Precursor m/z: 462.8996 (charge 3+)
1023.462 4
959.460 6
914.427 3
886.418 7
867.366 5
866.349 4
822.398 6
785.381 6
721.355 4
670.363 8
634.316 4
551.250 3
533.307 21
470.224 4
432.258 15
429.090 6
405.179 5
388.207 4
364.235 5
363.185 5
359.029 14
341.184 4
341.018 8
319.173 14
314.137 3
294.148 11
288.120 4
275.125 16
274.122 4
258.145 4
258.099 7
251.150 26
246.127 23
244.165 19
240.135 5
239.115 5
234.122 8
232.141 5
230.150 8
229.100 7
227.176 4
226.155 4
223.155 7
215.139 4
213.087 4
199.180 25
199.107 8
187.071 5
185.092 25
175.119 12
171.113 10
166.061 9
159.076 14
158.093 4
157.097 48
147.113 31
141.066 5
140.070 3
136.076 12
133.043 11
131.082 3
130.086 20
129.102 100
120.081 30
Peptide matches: {"ILHHTSFQEM(ox)K": "very strong"}
Modified residues: oxidation on M10
Calculated monoisotopic mass: 1385.6762 Da
Organism: Gallus gallus
Explained peaks:
120.081: F immonium
129.102: y1-H2O
130.086: y1-NH3
147.113: y1
199.180: a2
227.176: b2
230.150: y2-CH4SO
251.150: b4++
294.148: y2
364.235: b3
388.207: LHH internal
405.179: y3-H2O
551.250: y4
634.316: y5-CH4SO
721.355: y6-CH4SO
822.398: y7-CH4SO
959.460: y8-CH4SO
1023.462: y8

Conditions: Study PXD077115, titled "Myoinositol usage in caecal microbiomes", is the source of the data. In terms of species, the sample is from Gallus gallus. The study asks how gut bacteria of laying hens use myo-inositol, using anaerobic enrichment cultures from ileal and caecal digesta of three hens grown in minimal medium without myo-inositol, with unlabelled myo-inositol or with 13C-labelled myo-inositol. Cultures were sampled over a 36 h time course for metaproteomics with protein stable-isotope probing and 13C-NMR metabolomics. Conditions of this sample: material: enrichment culture cell pellet from caecal digesta; treatment: 13C-labelled myo-inositol, 1 mM; dose: 1 mM; time: 8 hour incubation; medium: anaerobic minimal medium, 39 °C. The protease used was trypsin. Acquisition details: instrument Q Exactive HF, fragmentation HCD.